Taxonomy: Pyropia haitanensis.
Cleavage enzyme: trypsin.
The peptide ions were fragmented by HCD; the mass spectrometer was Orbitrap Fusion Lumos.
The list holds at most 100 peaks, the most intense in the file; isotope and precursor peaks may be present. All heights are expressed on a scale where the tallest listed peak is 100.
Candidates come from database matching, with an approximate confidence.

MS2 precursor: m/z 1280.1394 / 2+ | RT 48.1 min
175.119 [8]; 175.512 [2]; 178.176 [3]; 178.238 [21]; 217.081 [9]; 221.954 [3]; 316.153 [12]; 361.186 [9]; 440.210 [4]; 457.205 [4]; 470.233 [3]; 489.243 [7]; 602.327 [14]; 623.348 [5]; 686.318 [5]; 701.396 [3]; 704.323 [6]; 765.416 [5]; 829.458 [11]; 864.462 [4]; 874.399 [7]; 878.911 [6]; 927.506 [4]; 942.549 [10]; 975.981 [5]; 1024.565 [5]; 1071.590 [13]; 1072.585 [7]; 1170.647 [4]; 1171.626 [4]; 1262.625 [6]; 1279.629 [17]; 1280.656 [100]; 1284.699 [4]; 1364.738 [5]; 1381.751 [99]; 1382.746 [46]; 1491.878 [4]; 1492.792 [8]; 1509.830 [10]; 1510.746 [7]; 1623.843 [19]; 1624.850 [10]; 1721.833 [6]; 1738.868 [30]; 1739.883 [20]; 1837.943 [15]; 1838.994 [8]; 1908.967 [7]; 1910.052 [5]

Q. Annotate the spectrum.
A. 1381.751 = y12; 1382.746 = y12 13C; 1738.868 = y15; 1739.883 = y15 13C; 1623.843 = y14; 1837.943 = y16; 602.327 = y5; 1071.590 = y9; 316.153 = b3; 829.458 = y7; 1509.830 = y13; 942.549 = y8; 1624.850 = y14 13C; 361.186 = y3; 217.081 = b2; 1492.792 = y13-17; 175.119 = y1; 1908.967 = y17; 1072.585 = y9 13C; 489.243 = y4; 704.323 = b7-18; 1721.833 = y15-17; 1364.738 = y12-17; 1170.647 = y10; 1284.699 = y11; 457.205 = internal VDNQ; 701.396 = y6

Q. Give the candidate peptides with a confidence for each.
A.
#1 SEVFSTAVDNQPNVEIQVLQGER | 99%

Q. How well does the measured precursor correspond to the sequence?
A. Calculated m/z: 1280.1379; error: +1.2 ppm.

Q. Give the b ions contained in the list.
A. b2 and b3.

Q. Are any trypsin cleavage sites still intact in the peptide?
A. It has none.